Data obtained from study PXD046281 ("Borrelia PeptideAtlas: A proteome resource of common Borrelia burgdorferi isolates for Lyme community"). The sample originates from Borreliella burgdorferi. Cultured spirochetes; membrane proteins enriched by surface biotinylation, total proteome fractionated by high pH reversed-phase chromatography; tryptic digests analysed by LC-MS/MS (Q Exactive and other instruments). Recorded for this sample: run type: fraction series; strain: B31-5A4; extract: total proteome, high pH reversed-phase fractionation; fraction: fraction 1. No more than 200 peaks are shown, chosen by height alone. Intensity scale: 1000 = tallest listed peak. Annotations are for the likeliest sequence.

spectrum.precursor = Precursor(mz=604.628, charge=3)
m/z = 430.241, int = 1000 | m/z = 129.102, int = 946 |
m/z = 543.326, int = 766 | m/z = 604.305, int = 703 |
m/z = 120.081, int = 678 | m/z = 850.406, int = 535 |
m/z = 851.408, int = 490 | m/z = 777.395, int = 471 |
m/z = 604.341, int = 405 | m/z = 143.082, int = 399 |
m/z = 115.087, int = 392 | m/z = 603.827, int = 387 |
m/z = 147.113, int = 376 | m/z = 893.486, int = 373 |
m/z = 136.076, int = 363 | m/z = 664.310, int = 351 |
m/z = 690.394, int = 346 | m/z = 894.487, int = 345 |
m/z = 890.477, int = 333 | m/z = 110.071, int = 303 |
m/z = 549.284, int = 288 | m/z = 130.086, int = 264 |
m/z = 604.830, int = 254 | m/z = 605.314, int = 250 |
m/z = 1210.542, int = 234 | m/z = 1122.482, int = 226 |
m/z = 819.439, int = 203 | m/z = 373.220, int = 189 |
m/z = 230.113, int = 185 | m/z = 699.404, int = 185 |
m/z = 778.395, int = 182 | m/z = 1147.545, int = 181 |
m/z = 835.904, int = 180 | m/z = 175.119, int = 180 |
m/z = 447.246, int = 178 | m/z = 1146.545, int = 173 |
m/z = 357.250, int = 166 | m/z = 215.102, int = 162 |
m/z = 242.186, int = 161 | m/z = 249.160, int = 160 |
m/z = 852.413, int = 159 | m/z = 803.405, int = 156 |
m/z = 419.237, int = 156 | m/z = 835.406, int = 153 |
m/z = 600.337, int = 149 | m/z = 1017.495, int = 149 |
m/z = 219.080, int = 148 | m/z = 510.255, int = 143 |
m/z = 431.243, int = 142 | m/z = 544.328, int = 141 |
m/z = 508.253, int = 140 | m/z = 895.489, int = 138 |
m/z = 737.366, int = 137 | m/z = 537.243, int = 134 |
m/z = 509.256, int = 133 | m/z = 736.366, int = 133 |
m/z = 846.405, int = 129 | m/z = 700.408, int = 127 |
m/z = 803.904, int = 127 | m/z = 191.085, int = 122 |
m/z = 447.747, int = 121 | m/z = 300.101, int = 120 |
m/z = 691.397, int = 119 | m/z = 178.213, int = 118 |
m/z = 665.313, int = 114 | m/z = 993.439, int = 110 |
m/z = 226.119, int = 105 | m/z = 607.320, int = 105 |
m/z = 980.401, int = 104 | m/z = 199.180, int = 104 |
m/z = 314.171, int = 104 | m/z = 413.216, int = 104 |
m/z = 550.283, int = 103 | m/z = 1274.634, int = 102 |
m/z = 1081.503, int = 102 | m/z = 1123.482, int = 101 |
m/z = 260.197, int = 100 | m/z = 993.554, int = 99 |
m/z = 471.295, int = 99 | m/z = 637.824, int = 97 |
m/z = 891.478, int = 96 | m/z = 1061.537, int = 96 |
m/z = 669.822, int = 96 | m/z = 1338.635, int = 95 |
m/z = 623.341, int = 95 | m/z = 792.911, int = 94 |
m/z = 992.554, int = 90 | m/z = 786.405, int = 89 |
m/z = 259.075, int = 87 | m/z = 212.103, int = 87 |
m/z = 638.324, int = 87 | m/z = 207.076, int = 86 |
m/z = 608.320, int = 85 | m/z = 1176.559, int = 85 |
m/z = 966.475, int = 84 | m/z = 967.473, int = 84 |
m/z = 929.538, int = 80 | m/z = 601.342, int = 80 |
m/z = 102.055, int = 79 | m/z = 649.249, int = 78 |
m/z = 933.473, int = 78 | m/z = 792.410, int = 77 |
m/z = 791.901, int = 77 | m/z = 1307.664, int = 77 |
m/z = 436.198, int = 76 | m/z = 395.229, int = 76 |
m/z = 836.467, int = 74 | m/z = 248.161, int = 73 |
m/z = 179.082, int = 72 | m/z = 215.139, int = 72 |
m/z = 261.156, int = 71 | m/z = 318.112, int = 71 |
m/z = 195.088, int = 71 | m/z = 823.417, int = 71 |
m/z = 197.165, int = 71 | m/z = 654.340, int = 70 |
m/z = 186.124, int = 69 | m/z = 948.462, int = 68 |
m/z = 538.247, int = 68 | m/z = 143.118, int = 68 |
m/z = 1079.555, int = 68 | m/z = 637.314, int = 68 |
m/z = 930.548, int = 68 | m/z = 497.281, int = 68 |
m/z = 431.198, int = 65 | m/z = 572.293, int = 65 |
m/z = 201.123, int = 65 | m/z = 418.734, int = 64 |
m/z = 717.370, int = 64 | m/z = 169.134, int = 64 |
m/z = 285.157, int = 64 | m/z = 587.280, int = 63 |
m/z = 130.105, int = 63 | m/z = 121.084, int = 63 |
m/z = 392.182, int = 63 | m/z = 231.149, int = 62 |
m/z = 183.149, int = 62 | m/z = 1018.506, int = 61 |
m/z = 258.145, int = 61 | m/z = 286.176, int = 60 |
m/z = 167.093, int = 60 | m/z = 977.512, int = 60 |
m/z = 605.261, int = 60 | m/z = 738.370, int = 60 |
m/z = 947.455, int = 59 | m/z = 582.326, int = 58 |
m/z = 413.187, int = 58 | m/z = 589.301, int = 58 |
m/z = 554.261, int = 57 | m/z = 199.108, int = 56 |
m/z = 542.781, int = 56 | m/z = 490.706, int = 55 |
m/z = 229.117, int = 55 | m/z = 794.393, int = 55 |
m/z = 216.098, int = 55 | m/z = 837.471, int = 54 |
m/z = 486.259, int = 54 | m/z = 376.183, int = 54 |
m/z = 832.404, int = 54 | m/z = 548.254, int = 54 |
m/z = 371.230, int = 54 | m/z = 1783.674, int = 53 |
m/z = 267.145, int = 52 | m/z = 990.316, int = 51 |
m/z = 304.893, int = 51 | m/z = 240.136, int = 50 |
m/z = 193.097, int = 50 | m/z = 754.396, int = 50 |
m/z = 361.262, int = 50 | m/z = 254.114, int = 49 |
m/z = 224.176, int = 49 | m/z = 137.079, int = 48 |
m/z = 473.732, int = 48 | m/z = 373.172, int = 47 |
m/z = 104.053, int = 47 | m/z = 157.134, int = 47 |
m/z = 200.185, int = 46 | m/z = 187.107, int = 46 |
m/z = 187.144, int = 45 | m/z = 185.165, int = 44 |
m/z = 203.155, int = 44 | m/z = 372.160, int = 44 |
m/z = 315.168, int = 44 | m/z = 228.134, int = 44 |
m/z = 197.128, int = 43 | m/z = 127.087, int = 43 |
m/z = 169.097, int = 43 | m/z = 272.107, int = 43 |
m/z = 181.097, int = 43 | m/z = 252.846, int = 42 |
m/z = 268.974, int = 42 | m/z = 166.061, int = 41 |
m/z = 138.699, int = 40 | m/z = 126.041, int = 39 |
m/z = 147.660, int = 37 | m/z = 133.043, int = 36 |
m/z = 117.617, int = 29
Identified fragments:
y4 430.241
y5 543.326
imm. F 120.081
b2 143.082
a2 115.087
y6 690.394
y10 1210.542
b10 1122.482
y7 819.439
y3 373.220
b3 230.113
y10-CH4SO M+1 1147.545
y14²⁺ M+1 835.904
y1 175.119
y10-CH4SO 1146.545
y14-CH4SO²⁺ 803.405
y14²⁺ 835.406
y9-CH4SO 1017.495
y4 M+1 431.243
y5 M+1 544.328
internal M[Oxidation]EFL 537.243
b8 846.405
y14-CH4SO²⁺ M+1 803.904
y6 M+1 691.397
b9 993.439
y4-NH3 413.216
y11-CH4SO 1274.634
y9 1081.503
b10 M+1 1123.482
y11-CH4SO²⁺ 637.824
y11²⁺ 669.822
y11 1338.635
b3-H2O 212.103
y11-CH4SO²⁺ M+1 638.324
y8 966.475
y8 M+1 967.473
imm. E 102.055
y8-H2O 948.462
internal M[Oxidation]EFL M+1 538.247
imm. F M+1 121.084
y9-CH4SO M+1 1018.506
internal LKED 486.259
internal LKE 371.230
internal KED 373.172
imm. M 104.053
Peptide matches:
1. AASMLKEDM[Oxidation]EFLGPTR	firm, 99%
Modifications: oxidation on M9; Molecular formula: C77H126N20O26S2; Monoisotopic mass: 1810.8594 Da; Matched intensity: 32%; Measured neutral mass: 1810.862 Da; Order taken from the database: M4-L5, P14-T15